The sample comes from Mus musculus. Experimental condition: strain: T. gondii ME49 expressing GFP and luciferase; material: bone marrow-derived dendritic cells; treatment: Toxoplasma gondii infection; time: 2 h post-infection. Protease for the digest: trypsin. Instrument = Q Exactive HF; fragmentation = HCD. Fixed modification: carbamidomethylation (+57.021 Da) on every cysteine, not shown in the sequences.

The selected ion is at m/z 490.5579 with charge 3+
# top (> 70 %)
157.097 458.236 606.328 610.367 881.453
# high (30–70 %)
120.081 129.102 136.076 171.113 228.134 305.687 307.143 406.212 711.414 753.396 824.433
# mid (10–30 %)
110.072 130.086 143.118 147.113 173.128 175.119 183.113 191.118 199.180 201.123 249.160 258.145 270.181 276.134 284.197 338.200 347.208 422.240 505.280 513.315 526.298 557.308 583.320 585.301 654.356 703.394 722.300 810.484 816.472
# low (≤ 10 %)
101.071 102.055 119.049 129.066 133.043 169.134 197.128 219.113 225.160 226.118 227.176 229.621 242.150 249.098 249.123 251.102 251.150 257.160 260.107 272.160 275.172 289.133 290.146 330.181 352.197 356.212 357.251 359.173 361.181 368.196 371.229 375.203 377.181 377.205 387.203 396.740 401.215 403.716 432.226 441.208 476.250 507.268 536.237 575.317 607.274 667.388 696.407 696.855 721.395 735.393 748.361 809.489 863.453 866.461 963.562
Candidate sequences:
1) KYDEADYYFQK: very likely
Modified residues: none; Chemical formula: C69H92N14O22; Calculated monoisotopic mass: 1468.6511 Da; Precursor mass error: +0.6 ppm; Explained intensity: 17%; Backbone bonds with an ion: 7 of 10; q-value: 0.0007; Stretches of unproven order: K1-E4
Assigned peaks: 101.071 Q immonium, 102.055 E immonium, 120.081 F immonium, 129.102 y1-H2O, 130.086 y1-NH3, 136.076 Y immonium, 147.113 y1, 257.160 y2-H2O, 258.145 y2-NH3, 260.107 b4-NH3 2+, 275.172 y2, 422.240 y3, 536.237 b4, 585.301 y4, 607.274 b5, 722.300 b6, 748.361 y5
Apparently also in the isolation window: VGAFTVVCK (2+, m/z 490.77): 157.097 b2, 228.134 b3, 307.143 y2, 375.203 b4, 406.212 y3, 476.250 b5, 505.280 y4, 575.317 b6, 606.328 y5, 753.396 y6, 824.433 y7, 881.453 y8